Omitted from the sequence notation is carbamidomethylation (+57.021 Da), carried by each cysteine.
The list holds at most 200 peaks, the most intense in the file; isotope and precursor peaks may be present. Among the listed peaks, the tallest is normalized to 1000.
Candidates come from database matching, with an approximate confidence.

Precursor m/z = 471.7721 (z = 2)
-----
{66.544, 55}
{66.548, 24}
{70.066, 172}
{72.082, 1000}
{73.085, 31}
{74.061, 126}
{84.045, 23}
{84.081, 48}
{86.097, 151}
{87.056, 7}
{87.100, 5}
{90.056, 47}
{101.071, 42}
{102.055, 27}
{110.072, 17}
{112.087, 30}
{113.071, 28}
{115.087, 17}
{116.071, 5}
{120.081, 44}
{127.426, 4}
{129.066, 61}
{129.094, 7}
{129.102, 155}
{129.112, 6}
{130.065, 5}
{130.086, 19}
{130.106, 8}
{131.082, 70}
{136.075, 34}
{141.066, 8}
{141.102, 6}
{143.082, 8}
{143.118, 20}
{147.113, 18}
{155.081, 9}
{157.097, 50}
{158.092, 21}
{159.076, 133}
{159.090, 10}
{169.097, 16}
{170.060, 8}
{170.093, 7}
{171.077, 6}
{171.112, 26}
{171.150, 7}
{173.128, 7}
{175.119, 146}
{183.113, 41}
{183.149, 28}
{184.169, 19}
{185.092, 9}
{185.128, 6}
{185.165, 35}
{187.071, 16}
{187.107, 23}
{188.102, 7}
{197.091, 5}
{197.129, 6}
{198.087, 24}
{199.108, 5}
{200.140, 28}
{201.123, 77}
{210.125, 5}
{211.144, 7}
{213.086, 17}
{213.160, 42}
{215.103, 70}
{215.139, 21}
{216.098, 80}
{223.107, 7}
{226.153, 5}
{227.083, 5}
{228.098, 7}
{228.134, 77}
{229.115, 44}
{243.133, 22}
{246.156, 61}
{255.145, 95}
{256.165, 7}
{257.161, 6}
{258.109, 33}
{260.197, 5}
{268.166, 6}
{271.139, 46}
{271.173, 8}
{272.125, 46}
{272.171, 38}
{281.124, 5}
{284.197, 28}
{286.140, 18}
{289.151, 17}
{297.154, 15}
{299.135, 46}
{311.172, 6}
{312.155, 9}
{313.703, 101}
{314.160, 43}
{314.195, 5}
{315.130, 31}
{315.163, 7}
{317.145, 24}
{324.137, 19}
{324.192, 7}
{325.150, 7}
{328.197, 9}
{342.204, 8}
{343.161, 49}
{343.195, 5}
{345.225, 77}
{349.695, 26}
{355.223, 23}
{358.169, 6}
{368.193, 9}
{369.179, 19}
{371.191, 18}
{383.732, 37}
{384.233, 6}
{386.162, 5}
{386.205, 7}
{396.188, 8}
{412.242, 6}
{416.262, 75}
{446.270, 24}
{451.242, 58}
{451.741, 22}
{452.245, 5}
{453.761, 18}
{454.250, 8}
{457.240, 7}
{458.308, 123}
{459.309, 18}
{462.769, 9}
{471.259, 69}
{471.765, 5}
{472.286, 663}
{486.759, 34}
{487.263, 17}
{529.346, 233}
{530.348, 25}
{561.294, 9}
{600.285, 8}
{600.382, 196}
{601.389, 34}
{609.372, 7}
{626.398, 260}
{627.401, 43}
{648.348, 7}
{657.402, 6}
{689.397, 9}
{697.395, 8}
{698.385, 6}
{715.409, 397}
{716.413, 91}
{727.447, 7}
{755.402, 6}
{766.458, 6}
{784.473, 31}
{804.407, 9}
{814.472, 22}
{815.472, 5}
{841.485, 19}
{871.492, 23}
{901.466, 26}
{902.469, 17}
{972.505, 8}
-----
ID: AGVDAALVAR, 0.99
Formula: C40H71N13O13
Error: +0.2 ppm
Share of listed intensity explained: 52%
Bond coverage: 9 of 9
Order taken from the database: none
What each peak is:
mz,ion
72.082,immonium V
73.085,immonium V M+1
86.097,immonium L/I
87.100,immonium L/I M+1
101.071,a2
112.087,immonium R-NH3
115.087,internal AA-CO
129.066,b2
129.102,internal GV-CO
129.112,immonium R
143.082,internal AA
143.118,internal VA-CO
157.097,internal GV
158.092,y1-NH3
159.076,internal DA-CO
171.112,internal VA
175.119,y1
185.128,internal AL
185.165,internal LV-CO
187.071,internal DA
187.107,internal VD-CO
200.140,a3
210.125,b3-H2O
213.160,internal LV
215.103,internal VD
228.134,b3
246.156,y2
256.165,internal AAL
258.109,internal DAA
272.125,internal GVD
284.197,internal ALV
286.140,internal VDA
325.150,b4-H2O
328.197,y3-NH3
343.161,b4
345.225,y3
349.695,y7-NH3²⁺
371.191,internal DAAL
396.188,b5-H2O
458.308,y4
459.309,y4 M+1
462.769,prec-H2O²⁺
529.346,y5
530.348,y5 M+1
600.382,y6
601.389,y6 M+1
698.385,y7-NH3
715.409,y7
716.413,y7 M+1
814.472,y8
815.472,y8 M+1
871.492,y9

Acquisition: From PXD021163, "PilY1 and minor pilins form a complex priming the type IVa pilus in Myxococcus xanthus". Sample species: Myxococcus xanthus DK 1622. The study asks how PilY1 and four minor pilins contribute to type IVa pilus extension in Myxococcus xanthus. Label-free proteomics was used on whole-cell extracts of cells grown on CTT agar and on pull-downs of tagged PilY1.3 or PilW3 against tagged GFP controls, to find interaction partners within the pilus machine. The sample: strain: DK1622 derivative. The proteins were cleaved with trypsin. Measurements were performed with Q Exactive as the instrument.